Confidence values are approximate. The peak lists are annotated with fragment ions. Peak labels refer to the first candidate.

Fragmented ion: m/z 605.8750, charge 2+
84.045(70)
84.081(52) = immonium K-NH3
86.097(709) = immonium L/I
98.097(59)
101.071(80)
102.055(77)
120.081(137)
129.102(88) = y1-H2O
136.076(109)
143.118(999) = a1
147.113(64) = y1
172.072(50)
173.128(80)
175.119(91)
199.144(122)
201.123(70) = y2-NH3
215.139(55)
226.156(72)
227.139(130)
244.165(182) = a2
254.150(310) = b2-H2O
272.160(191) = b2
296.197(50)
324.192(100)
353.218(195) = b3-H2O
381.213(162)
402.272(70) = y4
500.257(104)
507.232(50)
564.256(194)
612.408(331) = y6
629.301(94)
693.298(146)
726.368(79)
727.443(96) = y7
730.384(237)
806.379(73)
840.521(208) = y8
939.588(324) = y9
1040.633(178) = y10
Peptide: (+57.02)-ITVLDPIALAK
ID confidence: likely
Alternatives: none close
Measured neutral mass: 1209.735 Da

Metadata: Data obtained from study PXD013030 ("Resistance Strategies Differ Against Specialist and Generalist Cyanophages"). Experimental condition: organism: Synechococcus; treatment: cyanophage infection. The peptides come from proteins digested with trypsin. Spectra from Q Exactive, fragmentation method HCD.